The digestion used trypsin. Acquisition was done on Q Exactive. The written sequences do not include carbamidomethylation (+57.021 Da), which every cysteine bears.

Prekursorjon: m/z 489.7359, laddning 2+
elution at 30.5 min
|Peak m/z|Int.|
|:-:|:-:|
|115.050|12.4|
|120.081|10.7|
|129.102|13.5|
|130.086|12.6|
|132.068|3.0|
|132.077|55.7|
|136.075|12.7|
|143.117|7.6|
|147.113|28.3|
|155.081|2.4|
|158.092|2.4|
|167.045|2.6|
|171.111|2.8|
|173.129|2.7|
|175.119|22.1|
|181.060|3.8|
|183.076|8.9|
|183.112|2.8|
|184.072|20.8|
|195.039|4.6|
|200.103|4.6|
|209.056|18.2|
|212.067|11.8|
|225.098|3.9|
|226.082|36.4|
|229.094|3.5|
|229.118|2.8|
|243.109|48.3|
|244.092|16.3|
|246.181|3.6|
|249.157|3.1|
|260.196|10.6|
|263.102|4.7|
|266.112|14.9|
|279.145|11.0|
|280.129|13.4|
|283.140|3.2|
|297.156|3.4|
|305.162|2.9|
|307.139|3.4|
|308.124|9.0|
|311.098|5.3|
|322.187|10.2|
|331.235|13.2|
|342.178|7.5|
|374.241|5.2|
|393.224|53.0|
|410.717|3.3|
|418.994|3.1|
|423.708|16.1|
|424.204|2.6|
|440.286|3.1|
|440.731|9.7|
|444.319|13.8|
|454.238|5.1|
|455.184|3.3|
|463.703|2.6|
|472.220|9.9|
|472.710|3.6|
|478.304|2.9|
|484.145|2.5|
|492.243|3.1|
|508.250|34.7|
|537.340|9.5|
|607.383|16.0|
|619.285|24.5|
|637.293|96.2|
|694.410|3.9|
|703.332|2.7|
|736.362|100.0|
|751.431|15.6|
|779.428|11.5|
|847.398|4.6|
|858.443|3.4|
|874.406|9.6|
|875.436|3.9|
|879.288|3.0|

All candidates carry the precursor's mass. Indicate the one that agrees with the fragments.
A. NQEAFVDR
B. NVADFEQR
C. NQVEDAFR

C, sequence NQVEDAFR.

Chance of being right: 99%
Fragment annotation:
- imm F, 120.081
- y1-NH3, 158.092
- y1, 175.119
- b2-H2O, 225.098
- b2-NH3, 226.082
- internal-VE, 229.118
- b2, 243.109
- y2-NH3, 305.162
- y2, 322.187
- b3, 342.178
- y3, 393.224
- y7-H2O^2+, 423.708
- y7-NH3^2+, 424.204
- y4, 508.250
- y5-H2O, 619.285
- y5, 637.293
- y6, 736.362
- y7-NH3, 847.398
Probable second peptide in the scan: NNGSYLAIK (2+), giving y1 147.113, b2 229.094, y2 260.196, y3 331.235, y4 444.319, y5 607.383, y6 694.410, y7 751.431